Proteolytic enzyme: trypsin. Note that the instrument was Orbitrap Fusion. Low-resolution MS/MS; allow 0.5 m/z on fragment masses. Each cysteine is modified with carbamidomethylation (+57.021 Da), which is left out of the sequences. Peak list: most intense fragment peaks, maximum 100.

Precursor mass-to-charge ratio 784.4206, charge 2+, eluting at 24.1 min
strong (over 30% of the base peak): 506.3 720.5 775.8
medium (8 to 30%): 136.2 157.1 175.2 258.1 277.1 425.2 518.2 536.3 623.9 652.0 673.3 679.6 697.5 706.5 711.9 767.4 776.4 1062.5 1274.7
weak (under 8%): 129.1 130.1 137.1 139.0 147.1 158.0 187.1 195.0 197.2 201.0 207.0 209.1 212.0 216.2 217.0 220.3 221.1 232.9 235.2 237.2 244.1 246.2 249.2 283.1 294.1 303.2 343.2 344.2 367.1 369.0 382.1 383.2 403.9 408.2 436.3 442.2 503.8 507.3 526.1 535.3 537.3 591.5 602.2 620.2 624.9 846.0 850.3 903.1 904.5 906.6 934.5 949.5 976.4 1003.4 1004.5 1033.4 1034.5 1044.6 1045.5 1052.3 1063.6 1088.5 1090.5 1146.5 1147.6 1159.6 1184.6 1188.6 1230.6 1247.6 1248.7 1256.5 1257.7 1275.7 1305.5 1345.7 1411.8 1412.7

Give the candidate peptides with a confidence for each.
RHPDRPYELTGVK, 0.99

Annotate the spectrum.
imm Y: 136.2
y1: 147.1
y2: 246.2
b2-NH3: 277.1
b2: 294.1
y3: 303.2
b4: 506.3
b4 13C: 507.3
y12-H2O^2+: 697.5
y12^2+: 706.5
precursor-H2O^2+: 775.8
b7-H2O: 904.5
y8: 906.6
b8-NH3: 1034.5
y9-H2O: 1044.6
y9-NH3: 1045.5
y9: 1062.5
y9 13C: 1063.6
b9-H2O: 1146.5
y10-H2O: 1159.6
b10-H2O: 1247.6
y11: 1274.7
y11 13C: 1275.7
y12: 1411.8
y12 13C: 1412.7

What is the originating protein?
Saccharopine dehydrogenase (MSMEI_6145, I7FMN3), residues 108 to 120.

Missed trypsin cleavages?
missed=1; after R1.

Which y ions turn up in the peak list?
y1, y2, y3, y8, y9, y11 and y12.

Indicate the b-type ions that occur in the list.
b2 and b4.